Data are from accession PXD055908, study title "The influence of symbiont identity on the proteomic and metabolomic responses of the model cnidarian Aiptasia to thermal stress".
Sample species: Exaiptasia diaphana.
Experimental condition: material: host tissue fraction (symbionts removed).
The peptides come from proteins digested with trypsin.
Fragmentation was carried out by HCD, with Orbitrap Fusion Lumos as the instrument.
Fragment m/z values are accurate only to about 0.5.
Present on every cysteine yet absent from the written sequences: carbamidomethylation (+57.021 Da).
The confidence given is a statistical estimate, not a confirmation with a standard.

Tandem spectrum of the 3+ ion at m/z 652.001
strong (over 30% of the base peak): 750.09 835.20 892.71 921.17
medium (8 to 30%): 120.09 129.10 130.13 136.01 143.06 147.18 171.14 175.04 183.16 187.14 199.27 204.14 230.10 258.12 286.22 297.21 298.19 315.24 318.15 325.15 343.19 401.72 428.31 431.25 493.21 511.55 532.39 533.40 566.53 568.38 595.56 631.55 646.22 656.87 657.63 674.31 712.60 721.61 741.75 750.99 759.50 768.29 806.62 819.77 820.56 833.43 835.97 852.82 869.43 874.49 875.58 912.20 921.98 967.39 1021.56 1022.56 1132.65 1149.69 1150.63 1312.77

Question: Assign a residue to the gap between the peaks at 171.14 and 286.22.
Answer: The gap equals 115.08 and corresponds to aspartate (D), which has a residue mass of 115.03.

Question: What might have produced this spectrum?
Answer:
- LGDGLGEYQFDKVTLGGGK (99%)

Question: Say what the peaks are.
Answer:
immonium F: 120.09
y1-18: 129.10
immonium Y: 136.01
a2: 143.06
y1: 147.18
b2: 171.14
y2-17: 187.14
y2: 204.14
a3: 258.12
b3: 286.22
a4: 315.24
y4: 318.15
b4-18: 325.15
b4: 343.19
a5: 428.31
y5: 431.25
y10^2: 511.55
y6: 532.39
y7: 631.55
precursor-18^3: 646.22
y12^2: 656.87
y13^2: 721.61
y14^2: 750.09
y8: 759.50
y15^2: 806.62
y16^2: 835.20
y9: 874.49
y17^2: 892.71
y18^2: 921.17
y10: 1021.56
y10 iso1: 1022.56
y11-17: 1132.65
y11: 1149.69
y11 iso1: 1150.63
y12: 1312.77